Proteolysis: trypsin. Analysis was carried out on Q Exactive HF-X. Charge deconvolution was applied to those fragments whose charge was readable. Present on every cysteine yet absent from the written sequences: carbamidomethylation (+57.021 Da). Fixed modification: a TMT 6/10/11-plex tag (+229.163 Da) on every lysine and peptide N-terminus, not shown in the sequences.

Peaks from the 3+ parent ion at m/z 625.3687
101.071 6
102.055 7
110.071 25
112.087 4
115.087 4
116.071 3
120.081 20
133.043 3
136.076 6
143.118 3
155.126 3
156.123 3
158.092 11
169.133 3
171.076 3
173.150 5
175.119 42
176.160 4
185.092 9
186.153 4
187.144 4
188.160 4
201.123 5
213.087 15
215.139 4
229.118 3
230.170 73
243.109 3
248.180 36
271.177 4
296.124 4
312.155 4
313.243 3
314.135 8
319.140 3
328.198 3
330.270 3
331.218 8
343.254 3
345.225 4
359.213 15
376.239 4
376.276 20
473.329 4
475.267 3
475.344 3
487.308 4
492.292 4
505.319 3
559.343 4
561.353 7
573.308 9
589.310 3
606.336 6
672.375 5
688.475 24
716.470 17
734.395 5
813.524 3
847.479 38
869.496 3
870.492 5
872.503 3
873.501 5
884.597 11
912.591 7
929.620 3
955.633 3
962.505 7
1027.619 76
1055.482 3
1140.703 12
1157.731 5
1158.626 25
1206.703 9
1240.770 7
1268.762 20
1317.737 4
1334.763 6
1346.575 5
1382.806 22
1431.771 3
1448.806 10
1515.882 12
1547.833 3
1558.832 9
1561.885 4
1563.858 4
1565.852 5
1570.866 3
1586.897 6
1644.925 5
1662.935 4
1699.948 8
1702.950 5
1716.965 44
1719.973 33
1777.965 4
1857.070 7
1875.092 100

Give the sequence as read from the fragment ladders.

At charge 3+, a precursor m/z of 625.3687 gives a neutral mass of 1873.084 Da.

y series, read from the C-terminus, starting from water plus a proton (19.018):
y1 175.119: +156.101 = R
y3 345.225: +170.106 = a mass that would fit A + V, or G + L/I
y4 492.292: +147.067 = F
y5 606.336: +114.044 = N
y6 734.395: +128.059 = Q
y7 847.479: +113.084 = L/I
y8 962.505: +115.026 = D
y10 1158.626: +196.121 = a mass that would fit P + V
y11 1515.882: +357.256 = K(+229.16)
How far from the last y ion to MH+? 358.21 = E with the terminal +229.16

b ladder (N-terminus first), start = proton (1.007):
b1 359.213: +358.206 = E with the terminal +229.16
b2 716.470: +357.257 = K(+229.16)
b3 813.524: +97.054 = P
b4 912.591: +99.067 = V
b5 1027.619: +115.028 = D
b6 1140.703: +113.084 = L/I
b7 1268.762: +128.059 = Q
b8 1382.806: +114.044 = N
b10 1586.897: +204.091 = a mass that would fit F + G
Between the last b ion and the whole peptide (MH+ - H2O): 269.18 = a mass that would fit L/I + R

b 1586.897 plus y 345.225 differs from the neutral mass plus two protons by 57.02 = G
b 1586.897 plus y 175.119 differs from the neutral mass plus two protons by 113.08 = L/I

The matching sequence is EKPVDLQNFGLR, which has a calculated mass of 1873.083 Da. The masses do not tell L from I, so that choice is not read from the ladders.

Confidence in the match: 99%
Explained peaks: Imm-Q = 101.07 | Imm-E = 102.06 | Imm-R-17 = 112.09 | Imm-F = 120.08 | y1-17 = 158.09 | y1 = 175.12 | tag ion = 230.17 | y2-17 = 271.18 | int(PVD) = 312.16 | int(NFG) = 319.14 | y3-17 = 328.20 | a1 = 331.22 | y3 = 345.23 | b1 = 359.21 | y4-17 = 475.27 | y4 = 492.29 | y5-17 = 589.31 | y5 = 606.34 | a2 = 688.48 | b2 = 716.47 | y6 = 734.40 | b3 = 813.52 | y7 = 847.48 | a4 = 884.60 | b4 = 912.59 | y8 = 962.51 | b5 = 1027.62 | b6 = 1140.70 | y10 = 1158.63 | a7 = 1240.77 | b7 = 1268.76 | b8 = 1382.81 | y11 = 1515.88 | b10 = 1586.90